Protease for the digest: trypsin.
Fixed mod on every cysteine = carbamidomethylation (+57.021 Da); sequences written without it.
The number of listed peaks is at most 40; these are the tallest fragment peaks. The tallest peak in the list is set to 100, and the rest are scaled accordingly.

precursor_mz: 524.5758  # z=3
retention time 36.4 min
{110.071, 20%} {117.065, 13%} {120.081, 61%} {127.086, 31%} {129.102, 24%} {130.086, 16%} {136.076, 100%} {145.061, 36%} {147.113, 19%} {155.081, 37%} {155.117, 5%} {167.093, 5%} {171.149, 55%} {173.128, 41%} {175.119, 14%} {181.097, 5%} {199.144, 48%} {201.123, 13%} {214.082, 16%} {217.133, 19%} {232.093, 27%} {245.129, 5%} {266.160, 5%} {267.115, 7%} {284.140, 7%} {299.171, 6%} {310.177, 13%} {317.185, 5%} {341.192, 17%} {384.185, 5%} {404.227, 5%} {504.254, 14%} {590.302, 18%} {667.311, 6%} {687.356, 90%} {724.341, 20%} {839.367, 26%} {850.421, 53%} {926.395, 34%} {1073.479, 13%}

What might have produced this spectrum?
{"SGSLGPFSN[Deamidated]GYYGHK": "firm"}

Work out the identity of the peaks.
m/z 147.113: y1
m/z 341.192: y3
m/z 504.254: y4
m/z 667.311: y5
m/z 724.341: y6
m/z 839.367: y7
m/z 926.395: y8
m/z 1073.479: y9
m/z 145.061: b2
m/z 232.093: b3
m/z 129.102: y1-H2O
m/z 130.086: y1-NH3
m/z 266.160: y2-H2O
m/z 214.082: b3-H2O
m/z 384.185: b5-H2O
m/z 117.065: a2
m/z 127.086: internal GP-CO
m/z 155.081: internal GP
m/z 173.128: internal SL-CO
m/z 201.123: internal SL
m/z 217.133: internal PF-CO
m/z 245.129: internal PF
m/z 110.071: Imm-H
m/z 120.081: Imm-F
m/z 136.076: Imm-Y

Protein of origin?
Hydrogenase large chain (hyaB, A0A377IQZ6, Helicobacter pylori), residues 163 to 177 (shared; other genes: 19).

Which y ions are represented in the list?
y1, y3, y4, y5, y6, y7, y8 and y9.

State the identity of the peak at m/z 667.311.
m/z 667.311 is labelled y5, which refers to the last 5 residues (YYGHK), charge 1+.

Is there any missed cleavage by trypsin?
Zero missed sites.